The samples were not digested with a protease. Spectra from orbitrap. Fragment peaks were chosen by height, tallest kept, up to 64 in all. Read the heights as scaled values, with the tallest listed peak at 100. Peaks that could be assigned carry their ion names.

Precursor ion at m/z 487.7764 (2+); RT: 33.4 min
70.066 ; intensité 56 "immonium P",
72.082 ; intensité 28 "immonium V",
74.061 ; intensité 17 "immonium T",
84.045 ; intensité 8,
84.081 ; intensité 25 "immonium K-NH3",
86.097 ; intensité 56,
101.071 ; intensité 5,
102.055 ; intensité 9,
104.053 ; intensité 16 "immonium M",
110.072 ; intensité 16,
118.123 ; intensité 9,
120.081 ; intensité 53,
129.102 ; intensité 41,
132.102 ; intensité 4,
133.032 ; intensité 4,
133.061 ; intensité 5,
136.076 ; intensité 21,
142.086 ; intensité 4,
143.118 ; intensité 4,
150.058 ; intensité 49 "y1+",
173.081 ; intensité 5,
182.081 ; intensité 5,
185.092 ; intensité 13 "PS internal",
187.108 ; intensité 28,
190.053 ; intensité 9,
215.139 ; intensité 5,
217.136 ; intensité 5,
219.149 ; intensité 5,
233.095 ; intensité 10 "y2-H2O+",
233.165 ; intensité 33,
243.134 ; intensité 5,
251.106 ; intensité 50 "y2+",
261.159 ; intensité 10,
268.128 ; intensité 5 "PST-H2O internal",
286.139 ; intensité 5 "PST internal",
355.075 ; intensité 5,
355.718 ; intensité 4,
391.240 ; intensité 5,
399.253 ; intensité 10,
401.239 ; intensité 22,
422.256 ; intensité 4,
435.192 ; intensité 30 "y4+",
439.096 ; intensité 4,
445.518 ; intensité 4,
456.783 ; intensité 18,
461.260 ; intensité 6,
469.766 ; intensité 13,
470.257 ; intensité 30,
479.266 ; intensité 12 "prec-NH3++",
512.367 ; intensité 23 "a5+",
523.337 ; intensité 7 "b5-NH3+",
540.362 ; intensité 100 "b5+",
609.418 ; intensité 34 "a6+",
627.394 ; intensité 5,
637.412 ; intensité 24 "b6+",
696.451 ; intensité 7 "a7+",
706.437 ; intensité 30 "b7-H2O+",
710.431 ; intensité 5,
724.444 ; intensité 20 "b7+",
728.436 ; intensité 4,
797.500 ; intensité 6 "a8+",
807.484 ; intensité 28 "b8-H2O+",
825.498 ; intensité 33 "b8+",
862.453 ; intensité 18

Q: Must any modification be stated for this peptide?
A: No.

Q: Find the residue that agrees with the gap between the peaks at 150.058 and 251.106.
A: Peak-to-peak difference 101.048; matches threonine (T), residue mass 101.048.

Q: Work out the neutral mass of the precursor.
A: Neutral mass = 2 × (m/z − 1.00728) = 973.538 Da.

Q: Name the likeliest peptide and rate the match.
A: KRVGVPSTM 99%